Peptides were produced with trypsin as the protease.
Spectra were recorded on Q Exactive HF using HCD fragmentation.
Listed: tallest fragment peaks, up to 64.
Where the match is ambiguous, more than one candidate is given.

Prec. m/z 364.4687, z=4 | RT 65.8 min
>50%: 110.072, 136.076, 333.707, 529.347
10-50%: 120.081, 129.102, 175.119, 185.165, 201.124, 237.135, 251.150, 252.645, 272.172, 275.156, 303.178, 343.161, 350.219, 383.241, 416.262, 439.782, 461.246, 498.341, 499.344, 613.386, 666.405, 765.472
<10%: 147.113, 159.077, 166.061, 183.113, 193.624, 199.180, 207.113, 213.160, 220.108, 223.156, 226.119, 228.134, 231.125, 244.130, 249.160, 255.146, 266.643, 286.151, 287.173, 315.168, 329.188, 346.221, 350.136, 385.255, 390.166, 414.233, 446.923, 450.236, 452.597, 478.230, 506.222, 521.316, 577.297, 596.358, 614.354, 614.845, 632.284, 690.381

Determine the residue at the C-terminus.
Arginine, R.

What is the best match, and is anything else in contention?
  VKDAYLVHLIQR (very strong)

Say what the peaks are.
333.71 is y5(2+) | 529.35 is y4 | 136.08 is immonium Y | 110.07 is immonium H | 666.41 is y5 | 416.26 is y3 | 383.24 is y6(2+) | 439.78 is y7(2+) | 175.12 is y1 | 237.14 is int(VH) | 185.17 is int(LV-CO) | 350.22 is int(LVH) | 765.47 is y6 | 303.18 is y2 | 251.15 is int(HL) | 414.23 is b4 | 452.60 is y11(3+) | 577.30 is b5 | 521.32 is y8(2+) | 350.14 is int(DAY) | 223.16 is int(HL-CO) | 690.38 is b6 | 286.15 is y2-NH3 | 478.23 is int(KDAY) | 244.13 is int(KD) | 213.16 is int(LV) | 315.17 is int(KDA)

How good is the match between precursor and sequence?
The calculated value is m/z 364.4674, and the resulting error is +3.5 ppm.

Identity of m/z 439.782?
The ion y7(2+) gives the peak at m/z 439.782; it corresponds to the last 7 residues (LVHLIQR), charge 2+.